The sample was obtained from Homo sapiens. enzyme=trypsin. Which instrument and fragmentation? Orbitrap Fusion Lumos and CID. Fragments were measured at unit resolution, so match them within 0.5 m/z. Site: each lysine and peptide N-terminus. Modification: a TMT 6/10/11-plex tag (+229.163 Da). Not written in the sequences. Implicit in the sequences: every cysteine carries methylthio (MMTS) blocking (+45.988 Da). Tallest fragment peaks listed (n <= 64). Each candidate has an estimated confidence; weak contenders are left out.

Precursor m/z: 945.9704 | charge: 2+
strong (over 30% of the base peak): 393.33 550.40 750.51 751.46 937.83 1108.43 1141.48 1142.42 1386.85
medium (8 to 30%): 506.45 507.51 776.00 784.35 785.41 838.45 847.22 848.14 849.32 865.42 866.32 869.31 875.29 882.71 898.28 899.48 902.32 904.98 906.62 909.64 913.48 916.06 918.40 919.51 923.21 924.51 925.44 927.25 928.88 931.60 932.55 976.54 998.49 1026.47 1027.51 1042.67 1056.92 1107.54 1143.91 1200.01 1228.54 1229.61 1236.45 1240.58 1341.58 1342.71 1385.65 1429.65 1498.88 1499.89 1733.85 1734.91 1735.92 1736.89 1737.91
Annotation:
  550.40 y3+
  750.51 y5+
  865.42 y6+
  1107.54 y8+
  1385.65 y10+
  393.33 b1+
  506.45 b2+
  784.35 b4+
  898.28 b5+
  1026.47 b6+
  1141.48 b7+
  1228.54 b8+
  1341.58 b9+
  976.54 y7-NH3+
  998.49 a6+
  937.83 p-NH3++
  751.46 y5+ M+1
  866.32 y6+ M+1
  1342.71 b9+ M+1
What it could be:
1. YICENQDSISSK | very strong
Chemical formula: C74[13C]8H133N17[15N]2O27S2 | Calculated mass: 1889.9269 Da | Bond coverage: 8 of 11 | Protein match: Albumin (ALB, P02768) | Location: 287-298 | Precursor neutral mass: 1889.926 Da